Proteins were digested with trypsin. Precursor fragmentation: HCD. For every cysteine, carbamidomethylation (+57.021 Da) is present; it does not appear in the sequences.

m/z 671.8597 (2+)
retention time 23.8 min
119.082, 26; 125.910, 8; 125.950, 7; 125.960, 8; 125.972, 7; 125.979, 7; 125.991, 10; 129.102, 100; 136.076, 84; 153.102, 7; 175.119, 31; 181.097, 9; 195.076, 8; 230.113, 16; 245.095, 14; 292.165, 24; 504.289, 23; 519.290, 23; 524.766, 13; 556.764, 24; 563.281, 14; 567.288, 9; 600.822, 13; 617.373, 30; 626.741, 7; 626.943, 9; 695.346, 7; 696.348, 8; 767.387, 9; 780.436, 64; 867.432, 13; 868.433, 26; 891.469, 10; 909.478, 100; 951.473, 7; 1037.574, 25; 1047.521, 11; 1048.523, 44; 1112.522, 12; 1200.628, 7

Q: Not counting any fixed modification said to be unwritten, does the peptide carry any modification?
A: No reportable modification.

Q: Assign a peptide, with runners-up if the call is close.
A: AAYKEYISNKR (very strong, 99%)

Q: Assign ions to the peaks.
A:
* 909.478 = y7
* 136.076 = immonium Y
* 780.436 = y6
* 175.119 = y1
* 617.373 = y5
* 1037.574 = y8
* 292.165 = internal YK
* 504.289 = y4
* 519.290 = y8 2+
* 563.281 = b5
* 600.822 = y9 2+
* 891.469 = y7-H2O
* 1200.628 = y9

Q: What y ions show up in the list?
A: y1, y4, y5, y6, y7, y8 and y9.

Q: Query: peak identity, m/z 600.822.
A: You are looking at y9 2+ at m/z 600.822, which corresponds to the last 9 residues (YKEYISNKR), charge 2+.